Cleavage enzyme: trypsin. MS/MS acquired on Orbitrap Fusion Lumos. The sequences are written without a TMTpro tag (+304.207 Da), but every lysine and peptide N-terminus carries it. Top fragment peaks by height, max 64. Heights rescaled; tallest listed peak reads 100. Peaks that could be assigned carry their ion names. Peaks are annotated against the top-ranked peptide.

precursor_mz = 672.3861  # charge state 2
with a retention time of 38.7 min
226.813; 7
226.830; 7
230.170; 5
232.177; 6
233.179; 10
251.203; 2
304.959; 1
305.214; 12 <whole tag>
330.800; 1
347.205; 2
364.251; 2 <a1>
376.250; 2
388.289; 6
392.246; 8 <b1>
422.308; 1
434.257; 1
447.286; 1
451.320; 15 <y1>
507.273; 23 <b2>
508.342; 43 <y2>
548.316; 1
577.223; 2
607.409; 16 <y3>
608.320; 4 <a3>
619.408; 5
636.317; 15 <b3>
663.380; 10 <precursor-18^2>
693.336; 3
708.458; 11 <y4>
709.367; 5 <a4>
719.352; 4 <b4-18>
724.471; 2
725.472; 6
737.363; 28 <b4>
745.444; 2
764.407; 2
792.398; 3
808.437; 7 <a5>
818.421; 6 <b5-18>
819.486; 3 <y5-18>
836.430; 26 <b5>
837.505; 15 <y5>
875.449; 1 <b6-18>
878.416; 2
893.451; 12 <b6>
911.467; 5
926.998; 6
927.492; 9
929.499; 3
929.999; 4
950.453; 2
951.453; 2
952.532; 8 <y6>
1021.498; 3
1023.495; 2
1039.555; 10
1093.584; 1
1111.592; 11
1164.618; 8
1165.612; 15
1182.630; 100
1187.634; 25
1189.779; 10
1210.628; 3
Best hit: SDETVGK (secure, 99%)
Modifications: only the fixed ones | Theoretical neutral mass: 1342.7589 Da | Mass error: -1.0 ppm | Explained intensity: 48% | Termini: one end was not made by the enzyme